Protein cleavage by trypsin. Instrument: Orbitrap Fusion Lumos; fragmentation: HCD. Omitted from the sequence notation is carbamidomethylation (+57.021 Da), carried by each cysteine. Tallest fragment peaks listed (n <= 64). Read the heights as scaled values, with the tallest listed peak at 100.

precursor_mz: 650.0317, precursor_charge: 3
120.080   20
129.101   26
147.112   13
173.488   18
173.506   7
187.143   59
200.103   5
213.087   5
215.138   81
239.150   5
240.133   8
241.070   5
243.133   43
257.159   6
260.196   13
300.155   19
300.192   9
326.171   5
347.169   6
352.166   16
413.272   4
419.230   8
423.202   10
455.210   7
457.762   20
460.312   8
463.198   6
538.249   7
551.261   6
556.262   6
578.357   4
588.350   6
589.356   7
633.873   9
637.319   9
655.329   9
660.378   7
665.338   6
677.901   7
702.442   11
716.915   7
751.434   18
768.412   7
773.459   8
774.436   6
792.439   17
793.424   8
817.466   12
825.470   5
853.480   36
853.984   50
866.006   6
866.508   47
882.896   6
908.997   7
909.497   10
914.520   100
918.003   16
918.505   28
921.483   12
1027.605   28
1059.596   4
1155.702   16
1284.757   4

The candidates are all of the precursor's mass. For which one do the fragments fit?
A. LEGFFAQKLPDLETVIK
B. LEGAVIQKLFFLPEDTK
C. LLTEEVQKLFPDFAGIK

Answer: A

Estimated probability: 99%
Explained peaks:
120.080: F immonium
129.101: y1-H2O
147.112: y1
200.103: int(AQ)
213.087: int(PD)
215.138: a2
243.133: b2
257.159: int(QK)
260.196: y2
300.155: b3
326.171: int(LPD)
347.169: int(FAQ)
352.166: int(GFF)
423.202: int(GFFA)
455.210: int(PDLE)
457.762: y8++
460.312: y4
556.262: int(PDLET)
578.357: y10++
589.356: y5
633.873: y11-NH3++
655.329: int(PDLETV)
665.338: b6
677.901: y12++
702.442: y6
751.434: y13++
817.466: y7
853.480: y15++
853.984: y15++ M+1
908.997: y16-H2O++
909.497: y16-NH3++
914.520: y8
918.003: y16++
918.505: y16++ M+1
921.483: b8
1027.605: y9
1155.702: y10